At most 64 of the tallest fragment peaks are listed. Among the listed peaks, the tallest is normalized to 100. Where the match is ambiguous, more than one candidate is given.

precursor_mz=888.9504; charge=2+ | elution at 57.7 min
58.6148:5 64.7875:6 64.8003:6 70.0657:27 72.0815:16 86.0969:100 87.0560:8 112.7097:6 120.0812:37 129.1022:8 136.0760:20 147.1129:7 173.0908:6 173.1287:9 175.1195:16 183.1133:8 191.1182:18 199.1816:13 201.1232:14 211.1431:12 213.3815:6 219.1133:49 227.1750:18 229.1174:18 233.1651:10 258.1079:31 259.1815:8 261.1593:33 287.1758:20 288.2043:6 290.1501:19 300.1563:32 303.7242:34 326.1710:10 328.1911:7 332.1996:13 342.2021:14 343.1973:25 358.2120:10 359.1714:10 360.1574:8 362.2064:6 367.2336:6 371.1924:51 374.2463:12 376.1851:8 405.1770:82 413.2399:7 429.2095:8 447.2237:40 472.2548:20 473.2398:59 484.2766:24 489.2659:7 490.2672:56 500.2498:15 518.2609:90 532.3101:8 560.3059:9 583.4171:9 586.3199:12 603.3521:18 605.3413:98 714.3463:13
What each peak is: 175.12 (y1); 288.20 (y2); 605.34 (y5); 219.11 (b2); 290.15 (b3); 405.18 (b4); 518.26 (b5); 500.25 (b5-H2O); 191.12 (a2); 490.27 (a5); 199.18 (internal LI-CO); 201.12 (internal DL-CO); 211.14 (internal IP); 227.18 (internal LI); 229.12 (internal DL); 258.11 (internal AAD); 300.16 (internal ADL); 342.20 (internal DLI); 371.19 (internal AADL); 413.24 (internal ADLI); 70.07 (P immonium); 86.10 (L/I immonium); 87.06 (N immonium); 120.08 (F immonium); 136.08 (Y immonium)
Candidate: FAADLIPSGANDPYGLR (85%); another sequence or form (15%)
Formula: C80H121N21O25 | Explained intensity: 62% | Bond coverage: 7 of 16 | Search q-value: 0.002 | Source protein: Glycine--tRNA ligase beta subunit (glyS, A0ABM9MSU6) | Taxon: Fructobacillus tropaeoli | Cleavage: one end was not made by the enzyme | Order taken from the database: F1-A2, I6-D12, P13-G15

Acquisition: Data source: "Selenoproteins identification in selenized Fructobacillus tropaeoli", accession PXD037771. The biological material was derived from Fructobacillus tropaeoli. The sample: strain: CRL 2034; material: cell-free extract; medium: MRSf; time: 24 h growth; extract: size-exclusion chromatography selenium peak fraction, trypsin digest. Digestion: trypsin. The fragmentation method was HCD, and the measurements were made on Q Exactive HF.